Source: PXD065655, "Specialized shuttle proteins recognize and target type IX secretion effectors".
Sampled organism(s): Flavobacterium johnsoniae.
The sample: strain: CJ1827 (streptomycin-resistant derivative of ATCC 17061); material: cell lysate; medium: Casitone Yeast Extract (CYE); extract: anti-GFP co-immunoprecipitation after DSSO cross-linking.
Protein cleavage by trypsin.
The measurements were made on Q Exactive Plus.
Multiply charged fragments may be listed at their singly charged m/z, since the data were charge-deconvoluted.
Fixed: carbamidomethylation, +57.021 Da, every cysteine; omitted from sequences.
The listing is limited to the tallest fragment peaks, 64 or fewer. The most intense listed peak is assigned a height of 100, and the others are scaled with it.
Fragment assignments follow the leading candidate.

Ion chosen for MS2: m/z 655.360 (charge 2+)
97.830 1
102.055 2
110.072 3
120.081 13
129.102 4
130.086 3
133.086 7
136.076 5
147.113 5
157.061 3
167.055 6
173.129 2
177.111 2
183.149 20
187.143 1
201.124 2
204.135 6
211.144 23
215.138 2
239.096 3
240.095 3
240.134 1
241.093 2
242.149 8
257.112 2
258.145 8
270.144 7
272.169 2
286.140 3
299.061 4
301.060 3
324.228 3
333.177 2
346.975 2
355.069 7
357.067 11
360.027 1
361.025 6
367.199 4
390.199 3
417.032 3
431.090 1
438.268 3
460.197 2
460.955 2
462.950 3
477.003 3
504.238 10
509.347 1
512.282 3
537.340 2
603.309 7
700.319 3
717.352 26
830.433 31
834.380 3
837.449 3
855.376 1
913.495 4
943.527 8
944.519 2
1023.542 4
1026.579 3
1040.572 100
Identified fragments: 147.113 -> y1 +K; 204.135 -> y2 +G; 333.177 -> y3 +E; 390.199 -> y4 +G; 504.238 -> y5 +N; 603.309 -> y6 +V; 717.352 -> y7 +N; 830.433 -> y8 +I; 943.527 -> y9 +L; 1040.572 -> y10 +P; 157.061 -> b1 +[Formyl]-Q; 270.144 -> b2 +I; 367.199 -> b3 +P; 129.102 -> y1-H2O; 130.086 -> y1-NH3; 700.319 -> y7-NH3; 1023.542 -> y10-NH3; 512.282 -> y10-NH3 2+; 242.149 -> a2; 183.149 -> IP-CO internal; 211.144 -> IP internal; 324.228 -> IPL internal; 438.268 -> PLIN internal; 537.340 -> PLINV internal; 102.055 -> Imm-E
Ranked matches:
- [Formyl]-QIPLINVNGEGK, 90%
Modifications: formylation on the N-terminus
Molecular formula: C57H96N16O19
Calculated monoisotopic mass: 1308.7038 Da
Taxon: Flavobacterium johnsoniae
Neutral mass: 1308.705 Da
Order not shown by the fragments: none